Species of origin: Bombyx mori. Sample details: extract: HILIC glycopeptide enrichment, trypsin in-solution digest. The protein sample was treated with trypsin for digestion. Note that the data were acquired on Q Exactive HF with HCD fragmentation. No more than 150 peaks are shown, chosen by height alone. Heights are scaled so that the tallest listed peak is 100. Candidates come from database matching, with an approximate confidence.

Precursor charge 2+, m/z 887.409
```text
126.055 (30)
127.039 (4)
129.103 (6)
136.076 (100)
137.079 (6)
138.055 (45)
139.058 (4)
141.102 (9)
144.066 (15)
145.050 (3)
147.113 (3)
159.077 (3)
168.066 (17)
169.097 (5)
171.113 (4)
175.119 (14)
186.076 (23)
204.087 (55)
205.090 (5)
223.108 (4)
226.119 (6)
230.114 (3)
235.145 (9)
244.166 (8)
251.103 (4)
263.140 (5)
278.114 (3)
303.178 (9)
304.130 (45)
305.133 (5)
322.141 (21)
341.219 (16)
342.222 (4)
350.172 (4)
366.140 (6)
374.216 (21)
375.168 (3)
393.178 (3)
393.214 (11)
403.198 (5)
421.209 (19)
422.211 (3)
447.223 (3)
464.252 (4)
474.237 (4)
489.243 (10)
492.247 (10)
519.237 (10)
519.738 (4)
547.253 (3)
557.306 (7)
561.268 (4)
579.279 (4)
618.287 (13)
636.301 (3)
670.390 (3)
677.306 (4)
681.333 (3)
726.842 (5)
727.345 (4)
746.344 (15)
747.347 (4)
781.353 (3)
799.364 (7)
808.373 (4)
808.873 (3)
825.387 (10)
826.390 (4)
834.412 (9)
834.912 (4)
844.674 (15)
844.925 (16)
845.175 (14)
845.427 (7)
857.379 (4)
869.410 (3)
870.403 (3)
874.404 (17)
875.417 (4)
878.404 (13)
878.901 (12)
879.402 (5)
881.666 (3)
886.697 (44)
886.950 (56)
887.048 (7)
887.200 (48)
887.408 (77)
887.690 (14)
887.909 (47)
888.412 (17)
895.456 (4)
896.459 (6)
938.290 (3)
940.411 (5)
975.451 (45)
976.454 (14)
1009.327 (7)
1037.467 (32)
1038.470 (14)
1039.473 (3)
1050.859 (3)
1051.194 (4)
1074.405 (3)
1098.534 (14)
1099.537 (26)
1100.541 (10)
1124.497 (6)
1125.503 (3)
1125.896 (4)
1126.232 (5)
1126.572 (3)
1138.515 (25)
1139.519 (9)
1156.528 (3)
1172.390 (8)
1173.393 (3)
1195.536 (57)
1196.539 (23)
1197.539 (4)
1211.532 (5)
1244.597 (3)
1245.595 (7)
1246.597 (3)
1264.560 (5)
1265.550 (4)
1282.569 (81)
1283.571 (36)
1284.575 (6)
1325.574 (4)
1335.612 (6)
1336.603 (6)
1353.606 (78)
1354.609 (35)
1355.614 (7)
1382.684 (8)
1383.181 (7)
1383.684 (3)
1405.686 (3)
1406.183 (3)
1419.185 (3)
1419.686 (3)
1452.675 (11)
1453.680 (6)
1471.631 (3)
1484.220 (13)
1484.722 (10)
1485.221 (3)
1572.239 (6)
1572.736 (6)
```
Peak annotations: 136.08: immonium Y; 137.08: immonium Y+i; 159.08: b(2); 171.11: int VA; 175.12: y(1); 223.11: int SY-CO; 230.11: int TQ; 235.15: int YV-CO; 251.10: int SY; 263.14: int YV; 303.18: y(3); 304.13: b(3)-H2O; 305.13: b(3)-H2O+i; 322.14: b(3); 350.17: int SYV; 374.22: y(4); 375.17: int YTQ-H2O; 393.18: int YTQ; 393.21: a(4); 403.20: b(4)-H2O; 421.21: b(4); 422.21: b(4)+i; 464.25: a(5); 474.24: b(5)-H2O; 489.24: y(5); 492.25: b(5); 561.27: b(6)-H2O; 579.28: b(6); 618.29: y(6); 636.30: b(7); 677.31: y(13)(2+); 726.84: y(14)(2+); 727.35: y(14)(2+)+i; 746.34: y(7); 747.35: y(7)+i; 781.35: b(8)-H2O; 799.36: b(8); 808.37: y(15)(2+); 808.87: y(15)(2+)+i; 857.38: y(8)-NH3; 874.40: y(8); 878.40: prec-H2O(2+); 878.90: prec-H2O(2+)+i; 879.40: prec-H2O(2+)+2i; 887.41: prec(2+); 887.91: prec(2+)+i; 888.41: prec(2+)+2i; 975.45: y(9); 976.45: y(9)+i; 1138.52: y(10); 1139.52: y(10)+i; 1156.53: b(11); 1195.54: y(11); 1196.54: y(11)+i; 1197.54: y(11)+2i; 1264.56: y(12)-H2O; 1282.57: y(12); 1283.57: y(12)+i; 1284.58: y(12)+2i; 1353.61: y(13); 1354.61: y(13)+i; 1355.61: y(13)+2i; 1452.68: y(14); 1453.68: y(14)+i; 1471.63: b(14)
Sequences that fit:
1. ASYVASGYTQQEDAGAR: 99%
PTMs: none | Calculated mass: 1772.7966 Da | Backbone bonds with an ion: 14 of 16 | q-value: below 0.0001 | Precursor neutral mass: 1772.803 Da | Order taken from the database: A1-S2, G15-A16